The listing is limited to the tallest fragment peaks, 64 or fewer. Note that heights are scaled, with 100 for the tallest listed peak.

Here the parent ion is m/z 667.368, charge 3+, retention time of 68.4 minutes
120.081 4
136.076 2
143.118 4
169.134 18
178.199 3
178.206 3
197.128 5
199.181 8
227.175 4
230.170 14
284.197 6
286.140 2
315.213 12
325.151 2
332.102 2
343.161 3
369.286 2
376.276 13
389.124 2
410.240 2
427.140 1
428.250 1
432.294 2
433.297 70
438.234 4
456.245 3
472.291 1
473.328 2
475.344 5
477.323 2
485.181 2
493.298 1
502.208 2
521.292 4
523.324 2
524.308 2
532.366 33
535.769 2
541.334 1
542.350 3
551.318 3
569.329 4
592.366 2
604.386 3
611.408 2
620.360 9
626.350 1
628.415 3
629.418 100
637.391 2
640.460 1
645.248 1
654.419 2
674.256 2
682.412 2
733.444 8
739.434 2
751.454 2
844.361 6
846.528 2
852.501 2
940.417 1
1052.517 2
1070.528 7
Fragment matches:
376.28	y(1) +K[TMT6plex]
433.30	y(2) +G
532.37	y(3) +V
629.42	y(4) +P
315.21	y(4)^2
551.32	y(9)^2
227.18	b(2) +IL
284.20	b(3) +G
569.33	b(6) +LGD
682.41	b(7) +L
739.43	b(8) +G
1070.53	b(11) +C[Carbamidomethyl]NG
611.41	y(4)-H2O
1052.52	b(11)-H2O
199.18	a(2)
541.33	a(6)
654.42	a(7)
169.13	int PV-CO
197.13	int PV
286.14	int LGD
332.10	int GC[Carbamidomethyl]N
343.16	int GLGD
389.12	int GC[Carbamidomethyl]NG
230.17	tag ion
Match: ILGLGDLGC[Carbamidomethyl]NGMGIPVGK[TMT6plex]
Certainty: 0.99
Modified residues: carbamidomethylation on C9 and a TMT 6/10/11-plex tag on K18 | Chemical formula: C84[13C]4H151N22[15N]O25S2 | Monoisotopic mass: 1999.0797 Da | Intensity explained: 75% | Protein: NADP-dependent malic enzyme (Me1, P06801) | Order taken from the database: L4-D6, N10-G11, M12-I14

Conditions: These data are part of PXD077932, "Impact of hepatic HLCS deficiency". Organism(s): Mus musculus. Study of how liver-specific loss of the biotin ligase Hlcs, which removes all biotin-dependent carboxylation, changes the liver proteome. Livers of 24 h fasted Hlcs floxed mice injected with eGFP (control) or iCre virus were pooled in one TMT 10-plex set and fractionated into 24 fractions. Enzymatic digestion was performed using trypsin. Which instrument and fragmentation? Orbitrap Fusion Lumos and HCD.